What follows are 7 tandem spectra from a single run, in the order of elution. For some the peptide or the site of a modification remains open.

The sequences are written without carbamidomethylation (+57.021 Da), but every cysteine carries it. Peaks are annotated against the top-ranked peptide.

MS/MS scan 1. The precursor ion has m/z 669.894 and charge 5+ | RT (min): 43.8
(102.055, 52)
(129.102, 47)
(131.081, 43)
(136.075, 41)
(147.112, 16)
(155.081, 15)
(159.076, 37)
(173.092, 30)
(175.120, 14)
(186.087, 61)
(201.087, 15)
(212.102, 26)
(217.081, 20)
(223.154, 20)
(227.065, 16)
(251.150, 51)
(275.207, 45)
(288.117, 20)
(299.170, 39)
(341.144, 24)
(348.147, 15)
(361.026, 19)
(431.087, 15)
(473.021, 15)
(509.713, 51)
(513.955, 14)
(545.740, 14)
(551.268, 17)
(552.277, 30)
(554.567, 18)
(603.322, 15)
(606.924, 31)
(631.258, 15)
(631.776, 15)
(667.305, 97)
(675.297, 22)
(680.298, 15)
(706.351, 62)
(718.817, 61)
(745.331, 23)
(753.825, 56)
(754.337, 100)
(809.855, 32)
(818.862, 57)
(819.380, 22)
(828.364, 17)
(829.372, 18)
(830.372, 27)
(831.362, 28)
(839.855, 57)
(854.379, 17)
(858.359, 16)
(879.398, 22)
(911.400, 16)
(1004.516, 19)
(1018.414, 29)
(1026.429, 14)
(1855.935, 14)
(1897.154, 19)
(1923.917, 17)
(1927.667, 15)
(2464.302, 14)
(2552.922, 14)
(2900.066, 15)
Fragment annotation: y(1) +K (147.11) | y(2) +K (275.21) | y(11)(2+) (675.30) | y(12)(2+) +S (718.82) | y(13)(2+) +A (754.34) | y(14)(2+) +E (818.86) | y(15)(2+) +A (854.38) | y(16)(2+) +N (911.40) | y(18)(2+) +TE (1026.43) | b(2) +HI (251.15) | b(5) +ATE (552.28) | b(6) +D (667.31) | y(1)-H2O (129.10) | y(9)-H2O(2+) (551.27) | y(13)-H2O(2+) (745.33) | y(14)-H2O(2+) (809.86) | b(10)-H2O(2+) (545.74) | b(14)-H2O(2+) (753.83) | a(2) (223.15) | int. TAD (288.12) | int. PNE (341.14) | Imm-E (102.06)
Rank 1: HIATEDPNETADTENAEASDDEDEIKN[Deamidated]DKK (confidence 0.75); alternatively none of these (confidence 0.25)
Measured neutral mass: 3344.434 Da

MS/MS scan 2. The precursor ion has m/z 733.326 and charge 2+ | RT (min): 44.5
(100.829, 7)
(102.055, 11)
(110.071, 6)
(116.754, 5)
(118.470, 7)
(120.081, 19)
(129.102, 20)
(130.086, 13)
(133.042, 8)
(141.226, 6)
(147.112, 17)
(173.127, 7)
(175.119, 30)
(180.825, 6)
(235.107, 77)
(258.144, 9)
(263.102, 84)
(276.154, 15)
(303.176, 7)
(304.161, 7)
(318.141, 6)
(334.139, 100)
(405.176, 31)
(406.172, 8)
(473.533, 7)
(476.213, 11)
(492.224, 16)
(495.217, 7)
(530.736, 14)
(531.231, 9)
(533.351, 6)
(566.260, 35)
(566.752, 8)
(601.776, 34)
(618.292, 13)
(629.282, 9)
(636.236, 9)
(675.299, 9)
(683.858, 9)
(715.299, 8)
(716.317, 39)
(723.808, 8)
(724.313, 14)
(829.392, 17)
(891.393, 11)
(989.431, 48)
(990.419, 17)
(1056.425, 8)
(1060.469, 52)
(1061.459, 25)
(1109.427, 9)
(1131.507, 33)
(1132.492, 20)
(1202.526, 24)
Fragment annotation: y(1) +K (147.11) | y(2) +E (276.15) | y(4) +SE (492.22) | y(5) +H (629.28) | y(6) +S (716.32) | y(7) +L (829.39) | y(8) +C (989.43) | y(8)(2+) (495.22) | y(10) +AA (1131.51) | y(10)(2+) (566.26) | y(11) +A (1202.53) | y(11)(2+) (601.78) | y(12)(2+) +F (675.30) | b(2) +DF (263.10) | b(3) +A (334.14) | b(4) +A (405.18) | b(5) +A (476.21) | b(6) +C (636.24) | b(10) (1060.47) | b(10)(2+) (530.74) | y(1)-H2O (129.10) | y(1)-NH3 (130.09) | y(2)-H2O (258.14) | a(2) (235.11) | parent-H2O(2+) (723.81) | parent-NH3(2+) (724.31) | Imm-E (102.06) | Imm-H (110.07) | Imm-F (120.08) | Imm-C(cam) (133.04)
Rank 1: DFAAACLSHSEEK isolated at M+1 (confidence 0.99)
Mods: only the fixed ones; Measured neutral mass: 1464.637 Da (M+1 peak)

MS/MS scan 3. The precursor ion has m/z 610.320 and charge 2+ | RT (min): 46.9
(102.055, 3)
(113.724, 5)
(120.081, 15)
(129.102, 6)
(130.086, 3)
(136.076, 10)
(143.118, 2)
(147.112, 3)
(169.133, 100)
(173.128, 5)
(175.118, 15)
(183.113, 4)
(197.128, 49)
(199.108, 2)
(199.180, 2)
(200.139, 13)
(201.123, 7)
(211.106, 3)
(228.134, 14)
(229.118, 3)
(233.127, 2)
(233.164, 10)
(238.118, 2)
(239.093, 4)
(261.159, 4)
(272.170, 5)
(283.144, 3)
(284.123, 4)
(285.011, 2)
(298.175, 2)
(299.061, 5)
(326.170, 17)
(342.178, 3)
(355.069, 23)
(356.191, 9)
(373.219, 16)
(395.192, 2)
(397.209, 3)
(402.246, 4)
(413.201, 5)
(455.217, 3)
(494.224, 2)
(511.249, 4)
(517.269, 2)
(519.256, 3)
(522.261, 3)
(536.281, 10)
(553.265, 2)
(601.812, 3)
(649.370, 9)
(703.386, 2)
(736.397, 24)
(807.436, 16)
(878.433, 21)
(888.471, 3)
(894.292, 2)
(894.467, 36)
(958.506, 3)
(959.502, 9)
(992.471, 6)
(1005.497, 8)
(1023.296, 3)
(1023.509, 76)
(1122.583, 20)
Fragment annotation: y(1) +R (175.12) | y(3) +PT (373.22) | y(4) +Y (536.28) | y(5) +L (649.37) | y(6) +S (736.40) | y(7) +A (807.44) | y(8) +S (894.47) | y(9) +E (1023.51) | y(10) +V (1122.58) | b(2) +PV (197.13) | b(3) +E (326.17) | b(4) +S (413.20) | y(3)-NH3 (356.19) | y(4)-NH3 (519.26) | y(9)-H2O (1005.50) | b(4)-H2O (395.19) | b(6)-H2O (553.27) | a(2) (169.13) | a(3) (298.18) | int. SL-CO (173.13) | int. SL-H2O (183.11) | int. PT (199.11) | int. SL (201.12) | int. VE-H2O (211.11) | int. VE (229.12) | Imm-E (102.06) | Imm-Y (136.08)
Rank 1: PVESASLYPTR (confidence 0.99)
Mods: none; Measured neutral mass: 1218.625 Da

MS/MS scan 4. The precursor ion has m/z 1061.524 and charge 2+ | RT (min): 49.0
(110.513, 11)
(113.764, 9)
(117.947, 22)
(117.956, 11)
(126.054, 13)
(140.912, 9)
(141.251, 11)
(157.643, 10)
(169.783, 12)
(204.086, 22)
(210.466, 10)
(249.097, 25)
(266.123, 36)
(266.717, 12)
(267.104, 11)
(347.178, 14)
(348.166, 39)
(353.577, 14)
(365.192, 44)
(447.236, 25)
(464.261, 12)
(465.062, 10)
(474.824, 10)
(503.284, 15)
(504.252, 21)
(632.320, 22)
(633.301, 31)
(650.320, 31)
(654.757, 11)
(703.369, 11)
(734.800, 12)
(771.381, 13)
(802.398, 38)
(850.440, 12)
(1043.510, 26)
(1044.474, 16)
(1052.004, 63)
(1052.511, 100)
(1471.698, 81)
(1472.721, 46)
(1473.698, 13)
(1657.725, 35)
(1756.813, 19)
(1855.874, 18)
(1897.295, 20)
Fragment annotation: y(7) (802.40) | y(13) (1471.70) | y(15) +GE (1657.73) | y(16) +V (1756.81) | y(17) +V (1855.87) | b(2) +QH (266.12) | b(3) +V (365.19) | b(4) +V (464.26) | b(6) +GE (650.32) | b(2)-NH3 (249.10) | b(3)-H2O (347.18) | b(3)-NH3 (348.17) | b(4)-NH3 (447.24) | b(5)-NH3 (504.25) | b(6)-H2O (632.32) | b(6)-NH3 (633.30) | parent-H2O(2+) (1052.00) | parent-NH3(2+) (1052.51)
Rank 1: QHVVGEPETDVQPSSENLR isolated at M+1 (confidence 0.85); alternatively none of these (confidence 0.15)
Mods: none; Measured neutral mass: 2121.033 Da (M+1 peak)

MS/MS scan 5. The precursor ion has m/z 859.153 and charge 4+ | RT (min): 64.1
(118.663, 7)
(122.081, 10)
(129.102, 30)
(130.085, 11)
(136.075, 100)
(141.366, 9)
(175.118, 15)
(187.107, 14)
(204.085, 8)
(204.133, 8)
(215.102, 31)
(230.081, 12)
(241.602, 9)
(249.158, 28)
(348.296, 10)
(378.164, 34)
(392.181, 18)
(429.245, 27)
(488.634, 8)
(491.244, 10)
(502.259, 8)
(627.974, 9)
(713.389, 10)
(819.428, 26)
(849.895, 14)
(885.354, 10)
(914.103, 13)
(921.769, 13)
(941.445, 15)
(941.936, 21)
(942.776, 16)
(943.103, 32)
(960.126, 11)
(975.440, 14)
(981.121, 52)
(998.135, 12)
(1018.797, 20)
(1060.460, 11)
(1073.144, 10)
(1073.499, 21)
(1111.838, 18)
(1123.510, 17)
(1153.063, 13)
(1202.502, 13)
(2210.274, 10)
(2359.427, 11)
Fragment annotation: y(2) +GK (204.13) | y(5) +PGA (429.25) | y(15) (1202.50) | y(21)(2+) (941.45) | y(21)(3+) (627.97) | y(25)(2+) (1153.06) | y(30)(3+) (942.78) | y(31)(3+) +D (981.12) | y(32)(3+) +L (1018.80) | b(2) +VD (215.10) | b(3) +Y (378.16) | b(4) +L (491.24) | y(1)-H2O (129.10) | y(1)-NH3 (130.09) | a(2) (187.11) | int. DYL (392.18) | Imm-Y (136.08) | y(30)(3+) iso1 (943.10)
Rank 1: VDYLDSGEM[Oxidation]TPKPTPPPPYKGDGGGMNGGAPGAGK isolated at M+2 (confidence 0.85); alternatively none of these (confidence 0.15)
Mods: oxidation on M9; Measured neutral mass: 3432.583 Da (M+2 peak)

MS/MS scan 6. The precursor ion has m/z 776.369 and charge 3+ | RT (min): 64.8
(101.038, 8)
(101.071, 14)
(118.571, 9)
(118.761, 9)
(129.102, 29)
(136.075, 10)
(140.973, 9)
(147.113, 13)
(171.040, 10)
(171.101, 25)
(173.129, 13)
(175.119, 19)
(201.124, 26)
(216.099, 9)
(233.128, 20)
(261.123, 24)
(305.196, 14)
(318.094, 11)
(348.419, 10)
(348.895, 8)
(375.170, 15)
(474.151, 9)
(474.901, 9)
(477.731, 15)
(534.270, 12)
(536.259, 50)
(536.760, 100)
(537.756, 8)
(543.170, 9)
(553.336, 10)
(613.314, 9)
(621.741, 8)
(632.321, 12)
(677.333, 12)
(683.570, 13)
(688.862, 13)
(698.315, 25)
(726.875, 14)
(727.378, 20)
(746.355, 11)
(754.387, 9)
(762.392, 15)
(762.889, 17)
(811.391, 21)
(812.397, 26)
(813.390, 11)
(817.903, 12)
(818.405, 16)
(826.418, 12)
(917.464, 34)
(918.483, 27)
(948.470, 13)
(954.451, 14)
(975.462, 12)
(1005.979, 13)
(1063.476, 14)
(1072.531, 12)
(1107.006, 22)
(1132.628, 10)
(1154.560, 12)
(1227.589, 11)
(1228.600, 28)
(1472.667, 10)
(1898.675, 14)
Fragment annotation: y(1) +R (175.12) | y(6) (632.32) | y(7) +N (746.36) | y(9) +HA (954.45) | y(9)(2+) (477.73) | y(10)(2+) +L (534.27) | y(11) +S (1154.56) | y(12)(2+) +A (613.31) | y(13)(2+) +Q (677.33) | y(14)(2+) +V (726.88) | y(15)(2+) +A (762.39) | y(16)(2+) +Q (826.42) | b(2) +IS (201.12) | y(16)-NH3(2+) (817.90) | a(2) (173.13) | Imm-Q (101.07) | y(14)(2+) iso1 (727.38) | y(15)(2+) iso1 (762.89) | y(16)-NH3(2+) iso1 (818.41)
Rank 1: ISDDDQQAVQASLHANPAAMSR isolated at M+2 (confidence 0.80); alternatively ISDDDQ[Deamidated]QAVQASLHANPAAMSR isolated at M+1 (confidence 0.15)
A deamidated peptide is hard to tell from a heavier isotope of the unmodified one.
Measured neutral mass: 2326.085 Da (M+2 peak)

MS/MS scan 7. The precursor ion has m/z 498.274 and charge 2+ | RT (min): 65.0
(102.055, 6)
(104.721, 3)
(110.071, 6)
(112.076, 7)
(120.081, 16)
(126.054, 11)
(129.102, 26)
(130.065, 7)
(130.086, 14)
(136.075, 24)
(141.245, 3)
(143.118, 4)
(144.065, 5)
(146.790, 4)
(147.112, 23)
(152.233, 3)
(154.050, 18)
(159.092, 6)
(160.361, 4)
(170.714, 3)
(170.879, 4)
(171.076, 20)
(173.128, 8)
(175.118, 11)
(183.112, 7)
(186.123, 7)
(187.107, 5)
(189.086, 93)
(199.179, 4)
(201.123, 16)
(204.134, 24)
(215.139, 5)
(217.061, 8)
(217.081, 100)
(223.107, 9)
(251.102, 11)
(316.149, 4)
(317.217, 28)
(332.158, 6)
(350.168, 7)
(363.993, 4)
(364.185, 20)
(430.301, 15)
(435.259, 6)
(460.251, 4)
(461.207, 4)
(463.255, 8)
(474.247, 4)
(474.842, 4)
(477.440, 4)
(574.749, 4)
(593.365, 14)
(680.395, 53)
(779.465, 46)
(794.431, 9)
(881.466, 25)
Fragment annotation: y(1) +K (147.11) | y(2) +G (204.13) | y(3) +L (317.22) | y(4) +L (430.30) | y(5) +Y (593.37) | y(6) +S (680.40) | y(7) +V (779.47) | b(2) +SE (217.08) | b(3) +V (316.15) | y(1)-H2O (129.10) | y(1)-NH3 (130.09) | y(2)-H2O (186.12) | y(2)-NH3 (187.11) | a(2) (189.09) | int. SY-CO (223.11) | int. SY (251.10) | int. VSY-H2O (332.16) | int. VSY (350.17) | int. SYL (364.19) | int. VSYL (463.26) | Imm-E (102.06) | Imm-Y (136.08)
Rank 1: SEVSYLLGK (confidence 0.99)
Mods: none; Measured neutral mass: 994.533 Da

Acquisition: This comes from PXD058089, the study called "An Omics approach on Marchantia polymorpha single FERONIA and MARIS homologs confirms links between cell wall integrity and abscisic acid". Taxon: Marchantia polymorpha. Thalli with rhizoids ground, urea/DTT extraction, chloroform-methanol precipitation, trypsin digest; pooled library SCX StageTip fractionation; EASY-nLC 1200 C18 nanoLC, Q Exactive Plus, data-dependent Top15 HCD. Sample details: run type: fraction series; material: thallus with rhizoids; pooled conditions: Tak-1, Tak-2, Mpfer-1, Mpmri-1; extract: strong cation exchange fractionation; fraction: SCX fraction 6. Protease used: trypsin. Acquired on Q Exactive Plus with HCD.